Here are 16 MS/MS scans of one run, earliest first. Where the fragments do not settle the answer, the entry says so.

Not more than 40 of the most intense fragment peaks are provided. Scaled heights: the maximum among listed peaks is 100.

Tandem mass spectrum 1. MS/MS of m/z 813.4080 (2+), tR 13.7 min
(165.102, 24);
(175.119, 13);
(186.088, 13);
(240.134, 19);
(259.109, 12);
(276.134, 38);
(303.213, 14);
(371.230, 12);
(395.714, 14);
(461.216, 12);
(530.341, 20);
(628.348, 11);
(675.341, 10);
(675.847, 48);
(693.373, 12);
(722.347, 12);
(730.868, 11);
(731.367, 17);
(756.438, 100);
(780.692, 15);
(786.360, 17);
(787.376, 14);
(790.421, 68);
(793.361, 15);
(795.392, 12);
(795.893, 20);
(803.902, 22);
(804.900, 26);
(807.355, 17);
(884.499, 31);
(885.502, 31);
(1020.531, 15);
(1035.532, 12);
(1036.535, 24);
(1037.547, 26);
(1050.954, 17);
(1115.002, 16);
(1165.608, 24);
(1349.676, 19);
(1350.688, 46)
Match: unknown

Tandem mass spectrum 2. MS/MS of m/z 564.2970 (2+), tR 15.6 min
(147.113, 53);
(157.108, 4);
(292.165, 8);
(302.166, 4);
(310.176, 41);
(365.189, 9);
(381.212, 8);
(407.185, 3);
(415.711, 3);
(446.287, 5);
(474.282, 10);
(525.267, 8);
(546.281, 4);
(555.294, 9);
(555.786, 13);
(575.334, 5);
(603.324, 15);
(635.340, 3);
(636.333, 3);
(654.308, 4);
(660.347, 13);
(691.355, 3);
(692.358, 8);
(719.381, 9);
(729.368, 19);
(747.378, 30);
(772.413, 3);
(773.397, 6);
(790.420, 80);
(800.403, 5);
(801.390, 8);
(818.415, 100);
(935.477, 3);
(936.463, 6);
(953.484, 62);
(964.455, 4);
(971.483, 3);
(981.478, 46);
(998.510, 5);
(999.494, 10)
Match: RGFIEGSAYK
Estimated confidence: 0.99
Other possibilities: nothing close
Modifications: none; Molecular formula: C51H78N14O15
Peak annotations: 147.113: y1; 310.176: y2; 381.212: y3; 525.267: y5; 654.308: y6; 971.483: y9; 474.282: b4; 603.324: b5; 302.166: b5²⁺; 660.347: b6; 747.378: b7; 818.415: b8; 981.478: b9; 292.165: y2-H2O; 729.368: b7-H2O; 365.189: b7-H2O²⁺; 800.403: b8-H2O; 801.390: b8-NH3; 964.455: b9-NH3; 446.287: a4; 719.381: a7; 790.420: a8; 953.484: a9; 555.294: parent-H2O²⁺; 555.786: parent-NH3²⁺

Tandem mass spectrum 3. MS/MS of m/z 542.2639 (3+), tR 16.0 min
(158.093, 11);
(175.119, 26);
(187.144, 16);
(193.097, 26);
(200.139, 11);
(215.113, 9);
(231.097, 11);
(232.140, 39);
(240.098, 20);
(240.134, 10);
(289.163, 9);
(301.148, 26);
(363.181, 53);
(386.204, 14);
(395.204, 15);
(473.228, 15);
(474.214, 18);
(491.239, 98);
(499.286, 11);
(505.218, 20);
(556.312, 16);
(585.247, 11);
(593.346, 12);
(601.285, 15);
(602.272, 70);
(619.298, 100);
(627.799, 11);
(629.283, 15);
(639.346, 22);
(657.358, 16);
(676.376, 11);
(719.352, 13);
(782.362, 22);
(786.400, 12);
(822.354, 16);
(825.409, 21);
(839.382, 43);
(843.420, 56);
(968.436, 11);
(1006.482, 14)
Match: KEQLGTEGYQQMGR
Estimated confidence: 0.99
Other possibilities: nothing close
Modifications: none; Molecular formula: C67H109N21O24S
Peak annotations: 175.119: y1; 232.140: y2; 363.181: y3; 491.239: y4; 619.298: y5; 782.362: y6; 839.382: y7; 386.204: b3; 499.286: b4; 556.312: b5; 657.358: b6; 786.400: b7; 843.420: b8; 1006.482: b9; 158.093: y1-NH3; 215.113: y2-NH3; 473.228: y4-H2O; 474.214: y4-NH3; 602.272: y5-NH3; 822.354: y7-NH3; 240.134: b2-H2O; 639.346: b6-H2O; 825.409: b8-H2O; 231.097: internal-TE

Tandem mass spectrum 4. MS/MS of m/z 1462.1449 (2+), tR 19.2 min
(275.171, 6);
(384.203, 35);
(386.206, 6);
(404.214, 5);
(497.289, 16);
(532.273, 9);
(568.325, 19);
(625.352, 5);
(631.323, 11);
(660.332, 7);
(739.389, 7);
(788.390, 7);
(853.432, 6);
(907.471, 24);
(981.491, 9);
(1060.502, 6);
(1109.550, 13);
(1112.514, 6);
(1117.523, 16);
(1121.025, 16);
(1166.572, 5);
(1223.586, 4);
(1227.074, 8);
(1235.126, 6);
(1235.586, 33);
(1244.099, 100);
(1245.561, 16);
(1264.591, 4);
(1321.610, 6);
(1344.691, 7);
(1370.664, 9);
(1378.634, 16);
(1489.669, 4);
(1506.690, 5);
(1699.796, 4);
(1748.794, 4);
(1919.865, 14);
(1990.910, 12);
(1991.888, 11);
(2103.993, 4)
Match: unidentified

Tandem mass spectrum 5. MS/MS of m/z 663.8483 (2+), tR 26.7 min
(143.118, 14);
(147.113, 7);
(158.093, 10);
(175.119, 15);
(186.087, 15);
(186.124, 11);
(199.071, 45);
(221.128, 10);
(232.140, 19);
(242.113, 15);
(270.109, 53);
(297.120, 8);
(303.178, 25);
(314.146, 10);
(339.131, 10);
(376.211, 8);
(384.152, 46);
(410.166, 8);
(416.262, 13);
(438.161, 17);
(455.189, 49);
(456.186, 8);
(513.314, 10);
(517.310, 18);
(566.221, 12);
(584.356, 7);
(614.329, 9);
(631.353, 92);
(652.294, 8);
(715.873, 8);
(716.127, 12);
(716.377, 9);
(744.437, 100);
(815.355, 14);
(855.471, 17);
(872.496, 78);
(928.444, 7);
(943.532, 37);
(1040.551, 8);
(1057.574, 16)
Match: unidentified

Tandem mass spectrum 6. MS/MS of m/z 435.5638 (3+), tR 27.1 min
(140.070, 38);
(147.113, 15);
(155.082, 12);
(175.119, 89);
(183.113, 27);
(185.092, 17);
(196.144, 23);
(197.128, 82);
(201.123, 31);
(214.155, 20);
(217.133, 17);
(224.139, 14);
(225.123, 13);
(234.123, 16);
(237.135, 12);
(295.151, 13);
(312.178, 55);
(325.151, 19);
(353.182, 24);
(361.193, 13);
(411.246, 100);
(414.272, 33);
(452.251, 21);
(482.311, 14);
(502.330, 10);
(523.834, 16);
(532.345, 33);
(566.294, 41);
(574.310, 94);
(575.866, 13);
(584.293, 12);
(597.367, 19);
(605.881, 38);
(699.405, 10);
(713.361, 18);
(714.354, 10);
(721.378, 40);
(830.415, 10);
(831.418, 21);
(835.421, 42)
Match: QIEVNFYVHR
Estimated confidence: 0.99
Other possibilities: nothing close
Modifications: none; Molecular formula: C60H89N17O16
Peak annotations: 175.119: y1; 312.178: y2; 411.246: y3; 574.310: y4; 721.378: y5; 361.193: y5²⁺; 835.421: y6; 295.151: y2-NH3; 224.139: b2-H2O; 225.123: b2-NH3; 353.182: b3-H2O; 452.251: b4-H2O; 566.294: b5-H2O; 713.361: b6-H2O; 214.155: a2; 237.135: internal-VH

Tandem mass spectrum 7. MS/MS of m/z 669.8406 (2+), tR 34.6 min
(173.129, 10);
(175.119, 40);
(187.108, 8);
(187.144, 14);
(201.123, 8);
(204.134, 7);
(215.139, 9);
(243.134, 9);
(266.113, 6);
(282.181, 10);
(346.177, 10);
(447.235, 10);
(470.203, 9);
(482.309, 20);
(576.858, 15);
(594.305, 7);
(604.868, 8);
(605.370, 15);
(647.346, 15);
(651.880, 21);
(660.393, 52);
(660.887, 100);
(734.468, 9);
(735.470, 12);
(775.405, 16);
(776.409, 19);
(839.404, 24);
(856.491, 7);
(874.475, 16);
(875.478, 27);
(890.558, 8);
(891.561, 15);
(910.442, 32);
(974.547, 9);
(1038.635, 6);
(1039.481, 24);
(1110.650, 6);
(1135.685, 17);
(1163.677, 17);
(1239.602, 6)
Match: VSIEAGSTFGWGK
Estimated confidence: 0.99
Other possibilities: nothing close
Modifications: none; Molecular formula: C61H91N15O19
Peak annotations: 204.134: y2; 447.235: y4; 594.305: y5; 839.404: y8; 910.442: y9; 1039.481: y10; 1239.602: y12; 187.108: b2; 282.181: b3-H2O

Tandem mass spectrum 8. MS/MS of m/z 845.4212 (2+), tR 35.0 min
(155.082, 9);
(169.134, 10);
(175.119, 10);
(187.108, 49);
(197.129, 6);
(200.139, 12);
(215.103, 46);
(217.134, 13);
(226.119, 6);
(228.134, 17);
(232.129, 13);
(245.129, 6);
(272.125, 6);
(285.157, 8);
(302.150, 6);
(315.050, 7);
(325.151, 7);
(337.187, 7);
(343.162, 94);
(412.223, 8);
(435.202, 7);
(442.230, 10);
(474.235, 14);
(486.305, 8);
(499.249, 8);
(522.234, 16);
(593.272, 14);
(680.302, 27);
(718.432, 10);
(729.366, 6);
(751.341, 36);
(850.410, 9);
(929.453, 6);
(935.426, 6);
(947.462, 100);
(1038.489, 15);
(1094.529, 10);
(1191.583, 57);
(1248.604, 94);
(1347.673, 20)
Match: DVQVGPFPVASASGC[Carbamidomethyl]AK
Estimated confidence: 0.99
Other possibilities: nothing close
Modifications: carbamidomethylation on C15; Molecular formula: C73H116N20O24S
Peak annotations: 435.202: y4; 522.234: y5; 593.272: y6; 680.302: y7; 751.341: y8; 850.410: y9; 947.462: y10; 474.235: y10²⁺; 1094.529: y11; 1191.583: y12; 1248.604: y13; 1347.673: y14; 215.103: b2; 343.162: b3; 442.230: b4; 499.249: b5; 200.139: y2-H2O; 929.453: y10-H2O; 729.366: y15-H2O²⁺; 325.151: b3-H2O; 187.108: a2; 155.082: internal-GP; 169.134: internal-PV-CO; 197.129: internal-PV; 217.134: internal-PF-CO; 228.134: internal-VQ; 245.129: internal-PF; 285.157: internal-QVG; 302.150: internal-GPF

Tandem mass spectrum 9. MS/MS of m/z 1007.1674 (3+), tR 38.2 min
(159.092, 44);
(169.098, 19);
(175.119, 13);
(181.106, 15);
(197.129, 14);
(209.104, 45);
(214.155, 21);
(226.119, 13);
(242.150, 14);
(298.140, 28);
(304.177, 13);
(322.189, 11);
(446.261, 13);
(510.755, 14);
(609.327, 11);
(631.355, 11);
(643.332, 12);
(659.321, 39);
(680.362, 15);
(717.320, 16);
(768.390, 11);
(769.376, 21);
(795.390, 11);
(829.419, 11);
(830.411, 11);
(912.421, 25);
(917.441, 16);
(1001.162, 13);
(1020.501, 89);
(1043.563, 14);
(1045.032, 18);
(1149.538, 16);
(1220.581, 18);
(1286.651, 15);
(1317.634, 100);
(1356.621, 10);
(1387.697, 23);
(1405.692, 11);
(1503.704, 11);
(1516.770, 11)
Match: QLETTNVSLKESDAWPAEPQDAYGLEK
Estimated confidence: 0.90
Other possibilities: nothing close
Modifications: none; Molecular formula: C132H203N33O48
Peak annotations: 446.261: y4; 609.327: y5; 680.362: y6; 795.390: y7; 1020.501: y9; 510.755: y9²⁺; 1149.538: y10; 1220.581: y11; 1317.634: y12; 659.321: y12²⁺; 1503.704: y13; 242.150: b2; 768.390: b7-H2O; 769.376: b7-NH3; 214.155: a2; 1001.162: parent-H2O³⁺; 169.098: internal-PA; 226.119: internal-PQ; 298.140: internal-PAE; 159.092: imm W

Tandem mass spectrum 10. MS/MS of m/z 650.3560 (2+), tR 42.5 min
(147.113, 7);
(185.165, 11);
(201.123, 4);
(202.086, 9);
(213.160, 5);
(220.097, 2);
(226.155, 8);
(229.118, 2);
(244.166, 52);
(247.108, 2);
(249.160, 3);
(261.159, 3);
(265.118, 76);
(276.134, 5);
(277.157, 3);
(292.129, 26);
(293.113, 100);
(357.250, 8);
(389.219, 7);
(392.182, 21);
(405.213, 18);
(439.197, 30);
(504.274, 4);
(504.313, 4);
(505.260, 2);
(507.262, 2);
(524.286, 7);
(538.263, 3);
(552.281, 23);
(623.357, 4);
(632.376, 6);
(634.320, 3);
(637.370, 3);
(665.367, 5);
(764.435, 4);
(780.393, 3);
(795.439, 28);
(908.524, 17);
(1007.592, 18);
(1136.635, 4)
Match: YEVIYQFIPK
Estimated confidence: 0.99
Other possibilities: nothing close
Modifications: none; Molecular formula: C65H94N12O16
Peak annotations: 147.113: y1; 244.166: y2; 357.250: y3; 504.313: y4; 632.376: y5; 795.439: y6; 908.524: y7; 1007.592: y8; 1136.635: y9; 293.113: b2; 392.182: b3; 226.155: y2-H2O; 265.118: a2; 185.165: internal-VI-CO; 201.123: internal-EV-CO; 213.160: internal-VI; 229.118: internal-EV; 249.160: internal-IY-CO; 261.159: internal-FI; 276.134: internal-QF; 277.157: internal-IY; 292.129: internal-YQ; 389.219: internal-QFI; 405.213: internal-IYQ; 439.197: internal-YQF; 552.281: internal-IYQF

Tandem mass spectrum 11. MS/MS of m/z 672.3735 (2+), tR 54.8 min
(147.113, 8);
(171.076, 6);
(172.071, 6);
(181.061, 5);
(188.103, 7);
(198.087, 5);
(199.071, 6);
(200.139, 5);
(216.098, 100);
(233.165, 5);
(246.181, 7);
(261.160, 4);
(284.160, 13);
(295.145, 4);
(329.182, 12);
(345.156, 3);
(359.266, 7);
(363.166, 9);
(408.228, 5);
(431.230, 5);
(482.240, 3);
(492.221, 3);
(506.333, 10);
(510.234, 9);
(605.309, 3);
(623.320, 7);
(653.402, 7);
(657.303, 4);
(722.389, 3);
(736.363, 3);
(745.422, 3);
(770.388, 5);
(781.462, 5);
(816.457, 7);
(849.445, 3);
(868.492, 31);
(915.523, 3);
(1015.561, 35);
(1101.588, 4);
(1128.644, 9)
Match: TNIFSQFFLVK
Estimated confidence: 0.99
Other possibilities: nothing close
Modifications: none; Molecular formula: C66H98N14O16
Peak annotations: 147.113: y1; 246.181: y2; 359.266: y3; 506.333: y4; 653.402: y5; 781.462: y6; 868.492: y7; 1015.561: y8; 1128.644: y9; 216.098: b2; 329.182: b3; 198.087: b2-H2O; 199.071: b2-NH3; 188.103: a2; 233.165: internal-IF-CO; 261.160: internal-IF; 295.145: internal-FF; 345.156: internal-FSQ-H2O; 363.166: internal-FSQ; 408.228: internal-FFL; 510.234: internal-FSQF

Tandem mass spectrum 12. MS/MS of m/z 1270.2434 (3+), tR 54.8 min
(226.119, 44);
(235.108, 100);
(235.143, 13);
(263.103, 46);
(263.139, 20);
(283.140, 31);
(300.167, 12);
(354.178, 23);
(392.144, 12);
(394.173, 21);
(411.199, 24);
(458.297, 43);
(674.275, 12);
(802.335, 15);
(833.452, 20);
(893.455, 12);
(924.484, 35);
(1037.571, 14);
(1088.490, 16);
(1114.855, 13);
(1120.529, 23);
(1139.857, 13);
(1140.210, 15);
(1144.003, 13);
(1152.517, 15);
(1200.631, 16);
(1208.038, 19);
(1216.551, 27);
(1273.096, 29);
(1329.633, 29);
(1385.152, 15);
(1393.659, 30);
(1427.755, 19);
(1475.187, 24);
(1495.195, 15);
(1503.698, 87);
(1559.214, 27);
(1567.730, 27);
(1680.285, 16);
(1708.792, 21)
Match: unidentified

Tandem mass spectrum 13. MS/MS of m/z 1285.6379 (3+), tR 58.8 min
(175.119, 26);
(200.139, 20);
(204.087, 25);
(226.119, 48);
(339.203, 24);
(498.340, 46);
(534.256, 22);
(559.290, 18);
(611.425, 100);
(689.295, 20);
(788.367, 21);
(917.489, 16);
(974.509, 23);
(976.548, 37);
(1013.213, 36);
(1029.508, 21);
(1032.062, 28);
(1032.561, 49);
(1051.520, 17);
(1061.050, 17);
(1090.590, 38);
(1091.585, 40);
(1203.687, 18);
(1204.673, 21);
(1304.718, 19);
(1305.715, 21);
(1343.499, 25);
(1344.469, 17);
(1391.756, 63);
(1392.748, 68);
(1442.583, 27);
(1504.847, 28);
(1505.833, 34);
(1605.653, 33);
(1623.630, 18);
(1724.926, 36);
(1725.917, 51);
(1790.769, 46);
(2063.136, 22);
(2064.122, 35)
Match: QNAMVLPQWNANANAILYVTDGEAQIQIVNDNGNR
Estimated confidence: 0.60
Other possibilities: nothing close
Peak annotations: 175.119: y1; 689.295: y6; 788.367: y7; 1029.508: y9; 1051.520: b9-NH3

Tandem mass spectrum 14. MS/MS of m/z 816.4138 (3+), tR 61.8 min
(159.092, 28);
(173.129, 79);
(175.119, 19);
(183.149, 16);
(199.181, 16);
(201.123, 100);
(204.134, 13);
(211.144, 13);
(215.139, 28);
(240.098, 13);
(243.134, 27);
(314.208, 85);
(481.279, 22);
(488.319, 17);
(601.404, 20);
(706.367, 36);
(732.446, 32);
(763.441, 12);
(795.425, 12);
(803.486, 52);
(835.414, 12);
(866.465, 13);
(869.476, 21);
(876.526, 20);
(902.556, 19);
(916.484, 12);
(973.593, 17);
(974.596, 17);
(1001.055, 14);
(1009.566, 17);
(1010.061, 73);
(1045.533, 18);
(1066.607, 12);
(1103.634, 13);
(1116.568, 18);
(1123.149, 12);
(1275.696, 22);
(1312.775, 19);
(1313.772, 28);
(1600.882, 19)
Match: no reliable match
Part of the spectrum fits: TVLIPIAHGTEPLEAVAMITVLR/3 at m/z 815.47, with 175.119: y1; 201.123: b2; 314.208: b3; 488.319: y4; 601.404: y5; 732.446: y6; 803.486: y7; 973.593: y9

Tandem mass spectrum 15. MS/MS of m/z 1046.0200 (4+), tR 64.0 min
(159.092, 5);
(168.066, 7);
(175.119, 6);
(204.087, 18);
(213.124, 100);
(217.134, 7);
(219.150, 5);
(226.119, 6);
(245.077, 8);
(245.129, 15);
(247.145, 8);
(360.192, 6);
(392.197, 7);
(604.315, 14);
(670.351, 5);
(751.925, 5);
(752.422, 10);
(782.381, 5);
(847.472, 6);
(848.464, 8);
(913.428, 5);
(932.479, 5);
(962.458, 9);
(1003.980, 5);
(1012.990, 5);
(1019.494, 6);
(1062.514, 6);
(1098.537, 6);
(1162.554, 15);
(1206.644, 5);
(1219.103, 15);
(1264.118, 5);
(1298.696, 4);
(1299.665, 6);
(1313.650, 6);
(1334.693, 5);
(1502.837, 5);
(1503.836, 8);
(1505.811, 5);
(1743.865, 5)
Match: unassigned

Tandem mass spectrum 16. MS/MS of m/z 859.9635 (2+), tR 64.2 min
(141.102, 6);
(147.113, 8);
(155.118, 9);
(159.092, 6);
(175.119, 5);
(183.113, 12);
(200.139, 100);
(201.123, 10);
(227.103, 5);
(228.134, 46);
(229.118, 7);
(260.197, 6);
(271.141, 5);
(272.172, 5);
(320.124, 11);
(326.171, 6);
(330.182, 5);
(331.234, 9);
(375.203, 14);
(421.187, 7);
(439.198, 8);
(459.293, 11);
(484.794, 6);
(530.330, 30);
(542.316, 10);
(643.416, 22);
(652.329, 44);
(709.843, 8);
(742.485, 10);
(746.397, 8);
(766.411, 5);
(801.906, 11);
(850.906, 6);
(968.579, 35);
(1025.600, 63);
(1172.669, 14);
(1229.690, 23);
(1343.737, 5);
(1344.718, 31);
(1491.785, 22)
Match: NIFNGFGPEVIAQALK as its M+1 isotope
Estimated confidence: 0.90
Other possibilities: nothing close
Modifications: none; Molecular formula: C80H124N20O22
Peak annotations: 147.113: y1; 260.197: y2; 331.234: y3; 459.293: y4; 530.330: y5; 643.416: y6; 742.485: y7; 968.579: y9; 484.794: y9²⁺; 1025.600: y10; 1172.669: y11; 1229.690: y12; 1343.737: y13; 228.134: b2; 375.203: b3; 200.139: a2; 201.123: internal-EV-CO; 227.103: internal-PE; 229.118: internal-EV; 271.141: internal-AQA; 326.171: internal-PEV

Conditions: The sample comes from Arabidopsis thaliana. The study follows total protein levels in Arabidopsis seeds at five physiological stages of germination: dry seed and 6, 26, 48 and 72 hours after imbibition, each in three biological replicates. The proteome was compared with total and polysome-associated mRNA from the same extracts to test whether changes in polysome association precede changes in protein abundance. Sample details: strain: Columbia-0; material: germinating seeds; genotype: wild type; extract: total protein, chloroform/methanol precipitation, tryptic digest. The proteins had been digested by trypsin. Peptides were fragmented with HCD and the spectra were recorded on Q Exactive HF.